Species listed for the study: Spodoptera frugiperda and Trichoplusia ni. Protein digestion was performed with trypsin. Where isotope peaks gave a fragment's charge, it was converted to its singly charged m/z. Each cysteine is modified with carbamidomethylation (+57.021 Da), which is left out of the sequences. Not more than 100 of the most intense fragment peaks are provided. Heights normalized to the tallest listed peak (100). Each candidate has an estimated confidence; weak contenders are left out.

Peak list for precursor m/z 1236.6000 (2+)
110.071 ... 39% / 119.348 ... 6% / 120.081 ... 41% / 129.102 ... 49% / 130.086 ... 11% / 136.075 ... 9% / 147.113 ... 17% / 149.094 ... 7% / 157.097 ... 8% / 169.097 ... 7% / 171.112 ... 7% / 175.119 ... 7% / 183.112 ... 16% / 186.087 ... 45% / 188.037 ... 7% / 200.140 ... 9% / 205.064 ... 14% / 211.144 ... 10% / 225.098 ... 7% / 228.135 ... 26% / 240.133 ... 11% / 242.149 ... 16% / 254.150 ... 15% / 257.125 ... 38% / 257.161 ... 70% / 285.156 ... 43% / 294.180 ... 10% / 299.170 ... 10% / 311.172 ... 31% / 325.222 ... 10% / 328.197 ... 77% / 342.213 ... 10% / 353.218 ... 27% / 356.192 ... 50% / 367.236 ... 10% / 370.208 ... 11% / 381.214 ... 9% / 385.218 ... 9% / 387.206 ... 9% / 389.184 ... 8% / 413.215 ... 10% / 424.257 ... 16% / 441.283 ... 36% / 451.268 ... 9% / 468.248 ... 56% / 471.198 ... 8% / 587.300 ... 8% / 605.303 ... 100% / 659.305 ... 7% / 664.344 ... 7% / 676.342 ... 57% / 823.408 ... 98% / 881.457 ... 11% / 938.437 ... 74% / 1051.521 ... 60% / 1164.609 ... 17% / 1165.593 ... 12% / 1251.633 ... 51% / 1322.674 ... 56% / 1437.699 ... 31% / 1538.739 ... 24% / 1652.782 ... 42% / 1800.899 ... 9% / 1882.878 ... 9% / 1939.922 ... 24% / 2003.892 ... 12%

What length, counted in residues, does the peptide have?
24 residues in total.

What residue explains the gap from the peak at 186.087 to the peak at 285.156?
For a gap of 99.069, the match is valine (V), with residue mass 99.068.

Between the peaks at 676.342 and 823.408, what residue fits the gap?
Subtraction gives 147.066, which matches the residue mass of phenylalanine (F) (147.068).

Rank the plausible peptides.
GAGVALGM(ox)FNTDASIIDFAHSSFK, firm

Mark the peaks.
y5 = 605.303, y7 = 823.408, a5 = 328.197, y8 = 938.437, a4 = 257.161, y9 = 1051.521, y6 = 676.342, y4 = 468.248, y12 = 1322.674, y11 = 1251.633, b5 = 356.192, y1-H2O = 129.102, b3 = 186.087, b4 = 285.156, y15 = 1652.782, imm(F) = 120.081, imm(H) = 110.071, y13 = 1437.699, int AGV = 228.135, y18-CH4SO = 1939.922, y14 = 1538.739, y10 = 1164.609, y1 = 147.113, int ALG = 242.149, int GM(ox) = 205.064, y18 = 2003.892, y1-NH3 = 130.086, int AGVA = 299.170, y2 = 294.180, y3 = 381.214, b6-H2O = 451.268, int ALGM(ox) = 389.184, int GV = 157.097, y5-H2O = 587.300, int DFAH = 471.198, int VA = 171.112, int HS = 225.098, y6-NH3 = 659.305

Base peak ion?
For m/z 605.303, the assignment is y5: the last 5 residues (HSSFK), charge 1+.

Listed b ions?
b3, b4 and b5.

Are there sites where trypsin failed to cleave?
No, none.